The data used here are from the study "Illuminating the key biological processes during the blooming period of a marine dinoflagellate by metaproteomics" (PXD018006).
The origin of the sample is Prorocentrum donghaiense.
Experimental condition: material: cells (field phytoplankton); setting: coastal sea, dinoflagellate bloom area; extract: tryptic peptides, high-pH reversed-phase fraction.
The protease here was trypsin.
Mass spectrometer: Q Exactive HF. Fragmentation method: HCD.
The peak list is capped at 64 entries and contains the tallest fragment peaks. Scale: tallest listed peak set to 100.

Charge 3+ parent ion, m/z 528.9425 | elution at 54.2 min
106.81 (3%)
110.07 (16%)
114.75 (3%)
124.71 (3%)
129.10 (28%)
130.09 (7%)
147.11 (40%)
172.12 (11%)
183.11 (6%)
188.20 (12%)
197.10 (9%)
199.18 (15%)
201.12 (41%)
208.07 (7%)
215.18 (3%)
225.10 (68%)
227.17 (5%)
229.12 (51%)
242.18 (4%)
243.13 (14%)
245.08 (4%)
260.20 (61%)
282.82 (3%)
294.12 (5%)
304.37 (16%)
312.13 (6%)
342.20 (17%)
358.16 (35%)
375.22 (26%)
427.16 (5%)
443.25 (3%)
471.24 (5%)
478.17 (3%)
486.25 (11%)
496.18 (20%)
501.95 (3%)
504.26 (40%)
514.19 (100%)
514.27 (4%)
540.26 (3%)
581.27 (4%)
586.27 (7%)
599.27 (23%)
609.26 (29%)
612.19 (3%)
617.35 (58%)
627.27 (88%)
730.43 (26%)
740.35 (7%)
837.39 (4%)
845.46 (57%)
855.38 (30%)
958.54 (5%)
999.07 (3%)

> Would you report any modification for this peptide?
No reportable modification.

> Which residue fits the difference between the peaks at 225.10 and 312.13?
gap=87.03; residue=serine (S); residue mass=87.03

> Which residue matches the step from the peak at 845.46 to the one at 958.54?
The gap amounts to 113.08; the matching residue is leucine or isoleucine (L/I) at residue mass 113.08.

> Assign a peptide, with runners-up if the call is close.
SHSSDILDLLEDLK [99%]

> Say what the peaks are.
{"b(5)": 514.19, "b(6)": 627.27, "b(2)": 225.10, "y(2)": 260.20, "y(5)": 617.35, "y(7)": 845.46, "int. DI": 229.12, "int. DI-CO": 201.12, "y(4)": 504.26, "y(1)": 147.11, "int. LED": 358.16, "b(8)": 855.38, "b(6)-H2O": 609.26, "y(1)-H2O": 129.10, "y(3)": 375.22, "y(6)": 730.43, "b(5)-H2O": 496.18, "int. DIL": 342.20, "imm H": 110.07, "int. IL-CO": 199.18, "int. LE": 243.13, "y(4)-H2O": 486.25, "a(2)": 197.10, "y(1)-NH3": 130.09, "b(7)": 740.35, "b(3)": 312.13, "int. DLLE": 471.24, "int. HSSD": 427.16, "b(3)-H2O": 294.12, "int. IL": 227.17, "y(8)": 958.54, "int. ED": 245.08, "y(2)-H2O": 242.18}

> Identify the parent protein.
Uncharacterized protein (PCOR1329_LOCUS79196, A0ABN9XWJ8, Prorocentrum cordatum), residues 78 to 91; number of other genes with the same peptide: 1.

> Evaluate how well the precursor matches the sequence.
m/z (calc) = 528.9420; error = +0.9 ppm.